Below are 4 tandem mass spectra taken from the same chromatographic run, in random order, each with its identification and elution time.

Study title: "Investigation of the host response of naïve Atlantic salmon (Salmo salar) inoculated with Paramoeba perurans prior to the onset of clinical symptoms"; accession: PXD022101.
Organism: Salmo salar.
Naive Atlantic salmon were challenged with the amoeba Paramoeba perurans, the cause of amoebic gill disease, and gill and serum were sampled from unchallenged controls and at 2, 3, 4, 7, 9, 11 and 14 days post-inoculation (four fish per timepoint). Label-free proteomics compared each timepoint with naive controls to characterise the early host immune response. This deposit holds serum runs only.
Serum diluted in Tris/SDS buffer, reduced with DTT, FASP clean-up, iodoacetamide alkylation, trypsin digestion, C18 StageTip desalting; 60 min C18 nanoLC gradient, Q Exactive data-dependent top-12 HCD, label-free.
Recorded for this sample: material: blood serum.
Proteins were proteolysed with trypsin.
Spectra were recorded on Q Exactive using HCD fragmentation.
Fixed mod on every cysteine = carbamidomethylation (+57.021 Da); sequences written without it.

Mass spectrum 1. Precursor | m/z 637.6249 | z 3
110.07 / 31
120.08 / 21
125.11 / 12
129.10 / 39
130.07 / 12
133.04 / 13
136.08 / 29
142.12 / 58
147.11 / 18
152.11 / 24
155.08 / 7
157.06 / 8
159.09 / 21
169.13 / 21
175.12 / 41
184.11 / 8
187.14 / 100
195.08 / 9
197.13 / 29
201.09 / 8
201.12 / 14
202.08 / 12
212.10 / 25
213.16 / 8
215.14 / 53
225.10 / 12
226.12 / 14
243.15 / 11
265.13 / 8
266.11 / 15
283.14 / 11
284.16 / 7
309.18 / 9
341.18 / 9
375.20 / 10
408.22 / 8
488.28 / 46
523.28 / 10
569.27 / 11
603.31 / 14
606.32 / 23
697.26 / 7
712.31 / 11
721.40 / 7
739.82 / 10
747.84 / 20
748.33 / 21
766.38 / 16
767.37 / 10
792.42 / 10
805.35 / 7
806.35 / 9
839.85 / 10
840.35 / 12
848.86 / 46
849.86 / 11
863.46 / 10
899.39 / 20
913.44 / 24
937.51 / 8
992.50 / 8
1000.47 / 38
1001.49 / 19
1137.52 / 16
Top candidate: LTSN[+0.9840]AGNDHSFYDLAER
Probability correct: 95%
What each peak is: 175.12 (y1 +R), 375.20 (y3 +AE), 488.28 (y4 +L), 603.31 (y5 +D), 766.38 (y6 +Y), 913.44 (y7 +F), 1000.47 (y8 +S), 1137.52 (y9 +H), 569.27 (y9++), 712.31 (y12++ +GND), 747.84 (y13++ +A), 805.35 (y14++ +N[+0.9840]), 848.86 (y15++ +S), 899.39 (y16++ +T), 215.14 (b2 +LT), 839.85 (y15-H2O++), 840.35 (y15-NH3++), 197.13 (b2-H2O), 284.16 (b3-H2O), 187.14 (a2), 201.09 (internal AE), 225.10 (internal HS), 110.07 (immonium H), 120.08 (immonium F), 136.08 (immonium Y), 748.33 (y13++ isotope)
Eluted at 32.4 min

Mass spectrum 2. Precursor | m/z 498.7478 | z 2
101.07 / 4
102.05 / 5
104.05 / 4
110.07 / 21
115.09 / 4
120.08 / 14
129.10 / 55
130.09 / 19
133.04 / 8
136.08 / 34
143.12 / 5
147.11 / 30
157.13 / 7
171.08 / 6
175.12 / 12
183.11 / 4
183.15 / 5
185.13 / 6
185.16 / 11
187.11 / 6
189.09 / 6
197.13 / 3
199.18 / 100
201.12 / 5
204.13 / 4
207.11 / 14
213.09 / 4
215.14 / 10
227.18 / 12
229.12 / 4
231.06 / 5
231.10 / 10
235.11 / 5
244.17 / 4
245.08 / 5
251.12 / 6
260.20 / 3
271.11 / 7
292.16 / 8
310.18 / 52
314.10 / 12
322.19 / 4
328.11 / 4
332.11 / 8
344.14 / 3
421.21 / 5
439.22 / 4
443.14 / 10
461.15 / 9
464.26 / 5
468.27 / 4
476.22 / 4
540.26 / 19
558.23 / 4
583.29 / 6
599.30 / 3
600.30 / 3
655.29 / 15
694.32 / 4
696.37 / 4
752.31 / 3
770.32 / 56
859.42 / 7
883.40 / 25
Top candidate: LLDDTEYK
Probability correct: 99%
What each peak is: 147.11 (y1 +K), 310.18 (y2 +Y), 439.22 (y3 +E), 540.26 (y4 +T), 655.29 (y5 +D), 770.32 (y6 +D), 883.40 (y7 +L), 227.18 (b2 +LL), 129.10 (y1-H2O), 130.09 (y1-NH3), 292.16 (y2-H2O), 421.21 (y3-H2O), 752.31 (y6-H2O), 199.18 (a2), 201.12 (internal LD-CO), 213.09 (internal TE-H2O), 229.12 (internal LD), 231.06 (internal DD), 231.10 (internal TE), 314.10 (internal DDT-H2O), 332.11 (internal DDT), 344.14 (internal LDD), 461.15 (internal DDTE), 102.05 (immonium E), 136.08 (immonium Y)
Eluted at 22.5 min

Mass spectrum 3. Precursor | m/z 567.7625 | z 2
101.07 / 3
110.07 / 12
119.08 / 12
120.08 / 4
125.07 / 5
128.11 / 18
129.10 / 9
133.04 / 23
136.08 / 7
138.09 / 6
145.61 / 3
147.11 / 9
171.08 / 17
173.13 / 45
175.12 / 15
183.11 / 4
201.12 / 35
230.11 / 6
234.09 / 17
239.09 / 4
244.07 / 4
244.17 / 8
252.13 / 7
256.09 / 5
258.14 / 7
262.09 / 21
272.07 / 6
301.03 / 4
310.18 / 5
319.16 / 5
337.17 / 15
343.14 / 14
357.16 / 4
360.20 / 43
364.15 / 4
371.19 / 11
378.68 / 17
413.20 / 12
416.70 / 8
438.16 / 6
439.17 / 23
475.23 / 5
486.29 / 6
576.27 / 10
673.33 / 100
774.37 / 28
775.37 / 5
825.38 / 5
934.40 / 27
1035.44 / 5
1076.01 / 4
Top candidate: VTCTPTN[+0.9840]GQR
Probability correct: 99%
What each peak is: 175.12 (y1 +R), 360.20 (y3 +GQ), 475.23 (y4 +N[+0.9840]), 576.27 (y5 +T), 673.33 (y6 +P), 337.17 (y6++), 774.37 (y7 +T), 934.40 (y8 +C), 201.12 (b2 +VT), 378.68 (y7-H2O++), 183.11 (b2-H2O), 343.14 (b3-H2O), 173.13 (a2), 234.09 (internal TC-CO), 244.07 (internal TC-H2O), 262.09 (internal TC), 101.07 (immonium Q), 133.04 (immonium C(cam))
Eluted at 10.4 min

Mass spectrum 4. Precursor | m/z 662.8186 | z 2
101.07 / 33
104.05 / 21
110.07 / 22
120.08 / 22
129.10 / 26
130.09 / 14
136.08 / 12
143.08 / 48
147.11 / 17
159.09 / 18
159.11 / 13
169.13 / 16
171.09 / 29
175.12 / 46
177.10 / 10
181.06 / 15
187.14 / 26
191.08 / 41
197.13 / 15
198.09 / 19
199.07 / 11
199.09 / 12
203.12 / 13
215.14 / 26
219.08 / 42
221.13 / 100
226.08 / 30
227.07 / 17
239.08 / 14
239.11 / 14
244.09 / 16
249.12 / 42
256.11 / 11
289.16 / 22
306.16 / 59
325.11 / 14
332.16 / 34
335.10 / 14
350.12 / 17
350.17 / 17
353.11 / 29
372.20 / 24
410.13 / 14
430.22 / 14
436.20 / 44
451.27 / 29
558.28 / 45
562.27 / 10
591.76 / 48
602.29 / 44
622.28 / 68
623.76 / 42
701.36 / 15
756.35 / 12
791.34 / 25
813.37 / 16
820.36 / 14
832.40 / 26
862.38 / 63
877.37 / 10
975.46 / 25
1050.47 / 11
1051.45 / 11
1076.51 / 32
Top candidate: TFTLAQNQDMR
Probability correct: 99%
What each peak is: 175.12 (y1 +R), 306.16 (y2 +M), 791.34 (y6), 862.38 (y7 +A), 975.46 (y8 +L), 1076.51 (y9 +T), 249.12 (b2 +TF), 350.17 (b3 +T), 332.16 (b3-H2O), 221.13 (a2), 101.07 (immonium Q), 104.05 (immonium M), 120.08 (immonium F)
Eluted at 28.0 min